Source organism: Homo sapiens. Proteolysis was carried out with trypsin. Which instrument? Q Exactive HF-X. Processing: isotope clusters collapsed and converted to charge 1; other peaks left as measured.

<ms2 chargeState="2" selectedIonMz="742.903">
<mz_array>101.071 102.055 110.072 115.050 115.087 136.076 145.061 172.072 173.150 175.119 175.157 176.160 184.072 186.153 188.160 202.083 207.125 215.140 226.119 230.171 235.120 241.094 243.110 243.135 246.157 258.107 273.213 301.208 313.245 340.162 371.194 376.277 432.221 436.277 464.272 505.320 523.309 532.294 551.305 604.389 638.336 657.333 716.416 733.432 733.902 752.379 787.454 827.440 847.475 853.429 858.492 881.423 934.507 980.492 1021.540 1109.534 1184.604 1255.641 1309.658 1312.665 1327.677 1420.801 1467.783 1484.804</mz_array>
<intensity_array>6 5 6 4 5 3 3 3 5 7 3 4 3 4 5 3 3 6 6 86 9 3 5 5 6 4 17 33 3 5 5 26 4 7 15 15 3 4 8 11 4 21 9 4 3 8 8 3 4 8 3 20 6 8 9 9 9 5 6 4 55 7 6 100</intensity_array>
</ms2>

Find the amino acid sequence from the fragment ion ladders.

The precursor appears at m/z 742.903 with charge 2+; its neutral mass is 1483.791 Da.

The y ions, taken from the C-terminus, build up from water plus a proton (19.018):
y1 376.277: +357.259 = K(+229.16)
y2 505.320: +129.043 = E
y3 604.389: +99.069 = V
y4 733.432: +129.043 = E
y5 847.475: +114.043 = N
y6 934.507: +87.032 = S
y7 1021.540: +87.033 = S
y8 1184.604: +163.064 = Y
The whole peptide (MH+) lies 300.19 above the last y ion, matching A with the terminal +229.16

b ladder, starting at 1.007 for a proton, read from the N-terminus:
b1 301.208: +300.201 = A with the terminal +229.16
b2 464.272: +163.064 = Y
b3 551.305: +87.033 = S
b4 638.336: +87.031 = S
b5 752.379: +114.043 = N
b6 881.423: +129.044 = E
b7 980.492: +99.069 = V
b8 1109.534: +129.042 = E
Subtract the last b ion from the whole peptide (MH+, less water): 357.25 = K(+229.16)

The match is the peptide (tmt)-AYSSNEVEK(tmt). Its calculated mass is 1483.792 Da.

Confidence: 0.99
Marked peaks: 102.055 = Imm-E, 136.076 = Imm-Y, 230.171 = whole tag, 273.213 = a1, 301.208 = b1, 376.277 = y1, 436.277 = a2, 464.272 = b2, 505.320 = y2, 523.309 = a3, 551.305 = b3, 604.389 = y3, 638.336 = b4, 733.432 = y4, 733.902 = precursor-H2O^2+, 752.379 = b5, 847.475 = y5, 853.429 = a6, 881.423 = b6, 934.507 = y6, 980.492 = b7, 1021.540 = y7, 1109.534 = b8, 1184.604 = y8, 1484.804 = precursor